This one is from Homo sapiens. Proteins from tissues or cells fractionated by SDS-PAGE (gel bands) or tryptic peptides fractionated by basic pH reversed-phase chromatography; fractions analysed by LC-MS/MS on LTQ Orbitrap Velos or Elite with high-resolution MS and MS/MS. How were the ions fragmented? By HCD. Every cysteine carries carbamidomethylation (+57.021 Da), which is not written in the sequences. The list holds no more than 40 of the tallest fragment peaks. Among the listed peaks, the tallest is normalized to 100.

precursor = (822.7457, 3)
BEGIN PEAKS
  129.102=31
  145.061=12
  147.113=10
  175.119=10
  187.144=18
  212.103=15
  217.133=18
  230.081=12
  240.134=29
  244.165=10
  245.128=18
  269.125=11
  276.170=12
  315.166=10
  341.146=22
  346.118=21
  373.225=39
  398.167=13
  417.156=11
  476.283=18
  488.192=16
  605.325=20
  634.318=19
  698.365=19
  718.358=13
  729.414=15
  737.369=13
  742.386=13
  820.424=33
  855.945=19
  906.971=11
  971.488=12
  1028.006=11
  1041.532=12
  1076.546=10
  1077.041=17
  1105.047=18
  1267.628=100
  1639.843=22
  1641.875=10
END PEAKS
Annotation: 175.119: y1+ +R; 276.170: y2+ +T; 476.283: y4+ +LS; 605.325: y5+ +E; 742.386: y6+ +H; 1041.532: y9+ +GEL; 1267.628: y11+ +PE; 634.318: y11++; 698.365: y12++ +K; 1639.843: y14+ +PF; 820.424: y14++; 855.945: y15++ +A; 1028.006: y18++ +NET; 1076.546: y19++ +P; 1105.047: y20++ +G; 145.061: b1+ +[Carbamyl]-T; 315.166: b3+ +LG; 240.134: b2-H2O+; 212.103: int(PN); 217.133: int(PF-CO); 245.128: int(PF); 269.125: int(GPN); 341.146: int(PNE); 373.225: int(PFK); 398.167: int(GPNE); 1077.041: y19++ 13C
Matches:
1. [Carbamyl]-TLGPNETAPFKPEGELHELSTR [high]
Elemental formula: C107H168N30O37; Explained intensity: 73%; Cleavages seen: 14 of 21; Protein: Neurobeachin-like protein 2 (NBEAL2, Q6ZNJ1); Location: 823-844; Taxon: Homo sapiens; Observed mass: 2465.215 Da